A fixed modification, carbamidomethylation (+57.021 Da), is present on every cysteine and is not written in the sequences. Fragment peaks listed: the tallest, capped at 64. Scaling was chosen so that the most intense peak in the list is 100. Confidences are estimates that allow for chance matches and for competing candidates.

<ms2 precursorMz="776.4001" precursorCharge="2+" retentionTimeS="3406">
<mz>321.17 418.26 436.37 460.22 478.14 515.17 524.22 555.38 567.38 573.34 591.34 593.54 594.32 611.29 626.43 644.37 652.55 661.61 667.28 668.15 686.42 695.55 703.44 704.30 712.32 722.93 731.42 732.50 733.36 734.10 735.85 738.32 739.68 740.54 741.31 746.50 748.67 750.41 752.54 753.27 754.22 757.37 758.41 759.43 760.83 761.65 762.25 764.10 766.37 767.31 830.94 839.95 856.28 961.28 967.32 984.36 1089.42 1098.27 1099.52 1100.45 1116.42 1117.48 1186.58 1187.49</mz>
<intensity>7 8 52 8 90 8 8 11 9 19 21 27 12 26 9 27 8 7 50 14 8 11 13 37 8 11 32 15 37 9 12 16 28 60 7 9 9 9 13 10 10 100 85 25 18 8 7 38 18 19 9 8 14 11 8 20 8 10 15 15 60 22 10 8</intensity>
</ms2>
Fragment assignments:
436.37: y4
573.34: y5
644.37: y6
757.37: y7
1099.52: y10
1186.58: y11
667.28: y12++
733.36: y13++
1116.42: b10
321.17: y3-H2O
418.26: y4-H2O
1117.48: b10 isotope
1187.49: y11 isotope
Matches:
#1 SMFSDQVLAHPSVK[Label:13C(6)]: very high
Calculated mass: 1550.7858 Da
Mass error: -0.1 ppm
Explained intensity: 31%
Backbone bonds with an ion: 8 of 13
Source protein: Tuftelin-interacting protein 11 (Tfip11, Q9ERA6)
Protein's organism: Mus musculus
Observed mass: 1550.786 Da
Stretches of unproven order: D5-V7, P11-K14

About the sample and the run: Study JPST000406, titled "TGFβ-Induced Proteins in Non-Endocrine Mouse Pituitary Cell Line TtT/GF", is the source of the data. Organism of origin: Mus musculus. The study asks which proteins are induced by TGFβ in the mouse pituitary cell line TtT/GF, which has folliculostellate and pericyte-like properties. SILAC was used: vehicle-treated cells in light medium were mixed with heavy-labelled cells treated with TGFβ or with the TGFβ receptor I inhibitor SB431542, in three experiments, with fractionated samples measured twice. Sample conditions: strain: TtT/GF; material: cultured cells; silac mix: vehicle (light) and TGFβ (heavy); fraction: fraction 14. The protease here was trypsin. The instrument was LTQ Orbitrap. Fragment m/z values are accurate only to about 0.5.